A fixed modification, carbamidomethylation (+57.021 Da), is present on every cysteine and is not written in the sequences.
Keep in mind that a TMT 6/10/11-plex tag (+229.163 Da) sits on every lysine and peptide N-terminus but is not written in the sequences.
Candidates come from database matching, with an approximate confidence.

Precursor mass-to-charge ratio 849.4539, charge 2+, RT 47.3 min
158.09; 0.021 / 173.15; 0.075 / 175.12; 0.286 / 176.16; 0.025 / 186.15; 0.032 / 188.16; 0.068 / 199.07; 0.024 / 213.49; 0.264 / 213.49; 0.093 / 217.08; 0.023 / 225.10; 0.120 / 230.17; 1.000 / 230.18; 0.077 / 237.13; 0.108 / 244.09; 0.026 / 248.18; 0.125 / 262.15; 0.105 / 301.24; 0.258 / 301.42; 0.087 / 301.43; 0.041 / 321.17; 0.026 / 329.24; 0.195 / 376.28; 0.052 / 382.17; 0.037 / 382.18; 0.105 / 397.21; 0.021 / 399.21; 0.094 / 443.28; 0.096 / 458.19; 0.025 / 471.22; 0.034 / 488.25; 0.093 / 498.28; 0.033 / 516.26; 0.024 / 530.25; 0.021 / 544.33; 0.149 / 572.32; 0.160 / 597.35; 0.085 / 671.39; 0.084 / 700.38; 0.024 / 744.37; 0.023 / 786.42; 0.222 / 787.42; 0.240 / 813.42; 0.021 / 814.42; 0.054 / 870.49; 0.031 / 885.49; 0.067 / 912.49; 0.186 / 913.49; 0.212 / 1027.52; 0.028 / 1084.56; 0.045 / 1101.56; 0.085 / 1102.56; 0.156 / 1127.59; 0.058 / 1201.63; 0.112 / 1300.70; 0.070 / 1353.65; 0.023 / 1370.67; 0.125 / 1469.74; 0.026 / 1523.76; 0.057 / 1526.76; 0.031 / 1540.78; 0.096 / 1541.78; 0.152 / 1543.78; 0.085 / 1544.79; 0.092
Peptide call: VNEVDVSEVVHSR
Assignment confidence: 0.99
Molecular formula: C69[13C]4H121N20[15N]O25
Share of listed intensity explained: 54%
Species: Mus musculus
Observed mass: 1696.893 Da
Ion assignments: 158.09 -> y1-NH3, 175.12 -> y1, 230.17 -> cleaved tag, 262.15 -> y2, 301.24 -> a1, 329.24 -> b1, 382.18 -> y3-NH3, 399.21 -> y3, 443.28 -> b2, 458.19 -> internal NEVD, 498.28 -> y4, 544.33 -> a3, 572.32 -> b3, 597.35 -> y5, 671.39 -> b4, 786.42 -> b5, 813.42 -> y7, 885.49 -> b6, 912.49 -> y8, 913.49 -> y8 isotope, 1027.52 -> y9, 1101.56 -> b8

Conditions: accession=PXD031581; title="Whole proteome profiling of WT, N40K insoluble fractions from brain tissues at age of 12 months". Sample organism: Mus musculus. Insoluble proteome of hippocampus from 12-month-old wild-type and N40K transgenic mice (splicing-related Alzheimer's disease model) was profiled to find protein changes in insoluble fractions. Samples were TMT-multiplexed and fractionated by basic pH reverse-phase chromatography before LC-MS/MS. Enzyme used for proteolysis: trypsin. Fragmentation: HCD; instrument: Q Exactive HF.